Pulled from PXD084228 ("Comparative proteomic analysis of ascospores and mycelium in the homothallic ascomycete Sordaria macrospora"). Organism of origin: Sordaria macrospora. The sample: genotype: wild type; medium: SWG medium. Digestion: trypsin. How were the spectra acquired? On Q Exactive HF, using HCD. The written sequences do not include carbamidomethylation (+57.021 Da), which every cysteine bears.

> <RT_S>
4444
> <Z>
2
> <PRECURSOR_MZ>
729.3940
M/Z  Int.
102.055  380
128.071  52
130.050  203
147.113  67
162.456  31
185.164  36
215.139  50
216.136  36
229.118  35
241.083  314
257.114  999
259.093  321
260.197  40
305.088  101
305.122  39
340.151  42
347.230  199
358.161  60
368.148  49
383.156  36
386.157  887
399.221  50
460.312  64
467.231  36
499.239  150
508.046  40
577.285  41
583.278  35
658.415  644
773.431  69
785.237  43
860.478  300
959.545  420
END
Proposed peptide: [Formyl]-VEEIVSDPTLSLK, 90%
Modified residues: formylation on the N-terminus
Molecular formula: C64H108N14O24
Precursor mass error: +5.0 ppm
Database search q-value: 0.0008
Source protein: non-chaperonin molecular chaperone ATPase (SMACR_04972, A0A8S8ZGD3)
Residues: 639-651
Precursor neutral mass: 1456.773 Da
What each peak is: imm E = 102.055, b1 = 128.071, y1 = 147.113, internal TL = 215.139, a2 = 229.118, internal EE-H2O = 241.083, b2 = 257.114, internal EE = 259.093, y2 = 260.197, y3 = 347.230, a3 = 358.161, b3-H2O = 368.148, b3 = 386.157, y4 = 460.312, b4 = 499.239, y6 = 658.415, y7 = 773.431, y8 = 860.478, y9 = 959.545